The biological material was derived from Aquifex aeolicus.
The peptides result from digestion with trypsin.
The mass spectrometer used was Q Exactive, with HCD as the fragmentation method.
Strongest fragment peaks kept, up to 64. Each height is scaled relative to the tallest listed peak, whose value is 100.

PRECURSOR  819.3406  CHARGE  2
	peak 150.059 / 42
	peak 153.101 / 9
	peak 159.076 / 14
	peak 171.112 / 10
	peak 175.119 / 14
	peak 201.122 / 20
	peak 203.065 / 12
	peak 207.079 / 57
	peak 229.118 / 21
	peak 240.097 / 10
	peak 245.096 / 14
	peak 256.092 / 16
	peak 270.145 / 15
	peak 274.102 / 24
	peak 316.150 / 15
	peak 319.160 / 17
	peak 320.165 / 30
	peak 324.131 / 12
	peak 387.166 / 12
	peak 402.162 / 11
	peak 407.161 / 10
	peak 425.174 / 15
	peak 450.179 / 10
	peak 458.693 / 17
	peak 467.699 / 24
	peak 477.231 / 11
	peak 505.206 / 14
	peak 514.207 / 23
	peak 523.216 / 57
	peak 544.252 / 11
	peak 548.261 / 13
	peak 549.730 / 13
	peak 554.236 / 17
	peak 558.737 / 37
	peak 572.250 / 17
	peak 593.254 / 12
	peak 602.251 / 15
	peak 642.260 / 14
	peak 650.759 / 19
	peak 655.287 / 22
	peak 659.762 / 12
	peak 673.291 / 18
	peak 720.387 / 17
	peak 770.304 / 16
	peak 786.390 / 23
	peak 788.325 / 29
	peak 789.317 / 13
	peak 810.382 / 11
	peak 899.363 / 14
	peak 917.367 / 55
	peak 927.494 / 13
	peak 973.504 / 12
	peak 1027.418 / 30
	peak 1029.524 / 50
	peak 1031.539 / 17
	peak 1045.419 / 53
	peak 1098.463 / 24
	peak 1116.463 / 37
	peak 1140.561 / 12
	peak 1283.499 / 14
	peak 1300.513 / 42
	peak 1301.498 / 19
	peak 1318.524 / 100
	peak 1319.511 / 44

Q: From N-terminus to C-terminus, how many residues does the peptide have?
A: Length: 15 residues.

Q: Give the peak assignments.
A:
150.059  y1+ +M
207.079  y2+ +G
320.165  y3+ +L
593.254  y6+ +ASD
324.131  b3+ +EGH
425.174  b4+ +T
572.250  b5+ +F
673.291  b6+ +T
788.325  b7+ +D
917.367  b8+ +E
1045.419  b9+ +Q
523.216  b9++
1116.463  b10+ +A
558.737  b10++
602.251  b11++ +S
1318.524  b12+ +D
659.762  b12++
554.236  b5-H2O+
655.287  b6-H2O+
770.304  b7-H2O+
899.363  b8-H2O+
450.179  b8-H2O++
1027.418  b9-H2O+
514.207  b9-H2O++
1098.463  b10-H2O+
549.730  b10-H2O++
1300.513  b12-H2O+
1301.498  b12-NH3+
650.759  b12-H2O++
159.076  a2+
544.252  a5+
171.112  LG internal
201.122  DL-CO internal
203.065  SD internal
229.118  DL internal
256.092  ASD-H2O internal
274.102  ASD internal
316.150  SDL internal
402.162  QASD internal

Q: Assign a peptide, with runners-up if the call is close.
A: EGHTFTDEQASDLGM, probability 99%

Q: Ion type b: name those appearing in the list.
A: b3, b4, b5, b6, b7, b8, b9, b10, b11 and b12.